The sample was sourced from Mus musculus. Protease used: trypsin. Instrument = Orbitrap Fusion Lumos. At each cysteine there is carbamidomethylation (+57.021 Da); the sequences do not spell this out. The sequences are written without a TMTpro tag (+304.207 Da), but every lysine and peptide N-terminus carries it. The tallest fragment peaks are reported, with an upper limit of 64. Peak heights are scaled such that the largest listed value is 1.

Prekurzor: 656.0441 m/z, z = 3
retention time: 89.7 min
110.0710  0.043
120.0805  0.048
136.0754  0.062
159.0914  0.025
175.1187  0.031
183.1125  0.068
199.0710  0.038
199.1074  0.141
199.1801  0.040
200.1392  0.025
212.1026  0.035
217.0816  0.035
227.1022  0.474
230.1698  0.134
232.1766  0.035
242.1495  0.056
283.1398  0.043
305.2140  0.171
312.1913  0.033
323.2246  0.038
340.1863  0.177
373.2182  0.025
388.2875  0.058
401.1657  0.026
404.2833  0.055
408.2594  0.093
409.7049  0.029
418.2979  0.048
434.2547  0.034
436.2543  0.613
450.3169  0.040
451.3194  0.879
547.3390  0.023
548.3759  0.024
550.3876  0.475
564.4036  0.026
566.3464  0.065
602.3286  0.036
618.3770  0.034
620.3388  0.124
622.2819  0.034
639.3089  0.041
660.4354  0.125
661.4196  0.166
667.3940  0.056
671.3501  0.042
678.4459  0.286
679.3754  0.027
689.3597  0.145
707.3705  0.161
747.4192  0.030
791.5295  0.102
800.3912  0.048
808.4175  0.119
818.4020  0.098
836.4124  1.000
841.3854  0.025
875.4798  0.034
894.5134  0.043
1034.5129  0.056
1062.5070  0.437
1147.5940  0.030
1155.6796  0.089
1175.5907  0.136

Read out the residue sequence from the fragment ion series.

The neutral mass is 1965.110 Da for the 3+ precursor at m/z 656.0441.

y series (read from the C-terminus; start 19.018, water plus a proton):
y1 451.3194: +432.3016 = K(+304.21)
y2 550.3876: +99.0682 = V
y3 678.4459: +128.0583 = Q
y4 791.5295: +113.0836 = L/I
Last y ion to whole peptide (MH+): 1174.59 = a stretch of undetermined residues

We read the b series from the N-terminus, starting from a proton (1.007):
b1 436.2543: +435.2470 = M with the terminal +304.21
b3 620.3388: +184.0845 = a gap that could be P + S
b4 707.3705: +87.0317 = S
b5 836.4124: +129.0419 = E
b7 1062.5070: +226.0946 = a gap that could be E + P
b8 1175.5907: +113.0837 = L/I

Putting the steps together: M{184.0845}SE{226.0946}LLQVK. This is not a full sequence. L stands for leucine or isoleucine, which have the same mass.

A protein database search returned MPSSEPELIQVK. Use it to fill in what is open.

PS accounts for the 184.0845 gap (calc. 184.085).
PE accounts for the 226.0946 gap (calc. 226.095).
The peptide's calculated mass is 1965.110 Da.

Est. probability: 99%
Peak assignments:
451.3194 y1
550.3876 y2
678.4459 y3
791.5295 y4
436.2543 b1
620.3388 b3
707.3705 b4
836.4124 b5
1062.5070 b7
1175.5907 b8
660.4354 y3-H2O
661.4196 y3-NH3
602.3286 b3-H2O
689.3597 b4-H2O
818.4020 b5-H2O
408.2594 a1
679.3754 a4
808.4175 a5
1034.5129 a7
1147.5940 a8
199.0710 int SE-H2O
199.1074 int EP-CO
217.0816 int SE
227.1022 int EP
242.1495 int IQ
340.1863 int PEL
401.1657 int PSSE
305.2140 whole tag